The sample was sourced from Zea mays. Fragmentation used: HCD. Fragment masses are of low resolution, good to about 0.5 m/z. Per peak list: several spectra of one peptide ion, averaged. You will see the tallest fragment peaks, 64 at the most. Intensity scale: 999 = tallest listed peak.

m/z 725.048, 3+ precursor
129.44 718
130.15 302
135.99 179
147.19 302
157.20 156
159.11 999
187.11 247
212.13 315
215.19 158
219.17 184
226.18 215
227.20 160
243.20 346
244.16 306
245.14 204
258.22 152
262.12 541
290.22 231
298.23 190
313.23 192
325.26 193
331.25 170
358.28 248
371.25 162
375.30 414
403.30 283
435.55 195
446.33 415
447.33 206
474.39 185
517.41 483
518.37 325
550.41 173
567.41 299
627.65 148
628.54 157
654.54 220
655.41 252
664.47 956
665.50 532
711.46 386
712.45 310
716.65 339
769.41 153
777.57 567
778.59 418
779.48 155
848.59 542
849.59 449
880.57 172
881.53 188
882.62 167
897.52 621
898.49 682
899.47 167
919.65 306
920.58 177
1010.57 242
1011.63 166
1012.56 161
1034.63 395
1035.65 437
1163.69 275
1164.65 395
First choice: KNPNISGWLEDAALFAAIDK [almost certain]
Modifications: none
Chemical formula: C99H153N25O30
Bond coverage: 15 of 19
Residues whose order the peaks leave open: K1-N2, P3-I5, S6-G7
What each peak is:
129.44 718 n/a
130.15 302 n/a
135.99 179 n/a
147.19 302 y1
157.20 156 n/a
159.11 999 imm. W
187.11 247 n/a
212.13 315 n/a
215.19 158 a2
219.17 184 n/a
226.18 215 b2-NH3
227.20 160 n/a
243.20 346 b2
244.16 306 n/a
245.14 204 n/a
258.22 152 n/a
262.12 541 y2
290.22 231 n/a
298.23 190 n/a
313.23 192 n/a
325.26 193 n/a
331.25 170 n/a
358.28 248 y3-NH3
371.25 162 n/a
375.30 414 y3
403.30 283 n/a
435.55 195 n/a
446.33 415 y4
447.33 206 n/a
474.39 185 n/a
517.41 483 y5
518.37 325 n/a
550.41 173 b5-NH3
567.41 299 b5
627.65 148 n/a
628.54 157 n/a
654.54 220 b12-H2O^2 or b6
655.41 252 n/a
664.47 956 y6
665.50 532 y6 13C
711.46 386 b7
712.45 310 n/a
716.65 339 n/a
769.41 153 n/a
777.57 567 y7
778.59 418 n/a
779.48 155 n/a
848.59 542 y8
849.59 449 n/a
880.57 172 b8-NH3
881.53 188 n/a
882.62 167 n/a
897.52 621 b8
898.49 682 n/a
899.47 167 n/a
919.65 306 y9
920.58 177 y9 13C
1010.57 242 b9
1011.63 166 b9 13C
1012.56 161 n/a
1034.63 395 y10
1035.65 437 n/a
1163.69 275 y11
1164.65 395 n/a